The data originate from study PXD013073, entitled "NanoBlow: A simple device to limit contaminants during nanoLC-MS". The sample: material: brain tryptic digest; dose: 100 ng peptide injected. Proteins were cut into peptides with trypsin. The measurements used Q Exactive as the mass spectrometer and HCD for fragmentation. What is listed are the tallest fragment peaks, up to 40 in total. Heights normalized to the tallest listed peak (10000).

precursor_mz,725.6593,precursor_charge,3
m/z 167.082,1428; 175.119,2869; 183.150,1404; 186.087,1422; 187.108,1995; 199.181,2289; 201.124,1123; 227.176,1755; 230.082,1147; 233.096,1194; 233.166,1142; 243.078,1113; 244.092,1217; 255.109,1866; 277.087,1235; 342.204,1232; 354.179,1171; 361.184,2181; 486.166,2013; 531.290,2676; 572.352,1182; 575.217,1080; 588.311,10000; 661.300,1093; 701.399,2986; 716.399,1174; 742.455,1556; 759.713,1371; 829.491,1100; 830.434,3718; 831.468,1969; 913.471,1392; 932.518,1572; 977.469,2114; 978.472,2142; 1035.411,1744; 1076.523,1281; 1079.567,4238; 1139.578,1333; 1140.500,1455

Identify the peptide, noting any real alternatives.
EMQDAFQNAYM(+15.99)ELGGLGER (99%)

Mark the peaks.
588.31 → y6+
830.43 → y8+
701.40 → y7+
175.12 → y1+
531.29 → y5+
361.18 → y3+
978.47 → y9+ 13C
977.47 → y9+
486.17 → b4-H2O+
1035.41 → b9+
186.09 → internal NA
913.47 → y9-CH4SO+
277.09 → internal M(+15.99)E
244.09 → internal QD
233.10 → a2+
243.08 → b2-H2O+
575.22 → b5+

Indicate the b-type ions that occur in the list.
b5 and b9.

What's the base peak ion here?
For m/z 588.311, the assignment is y6+: the last 6 residues (GGLGER), charge 1+.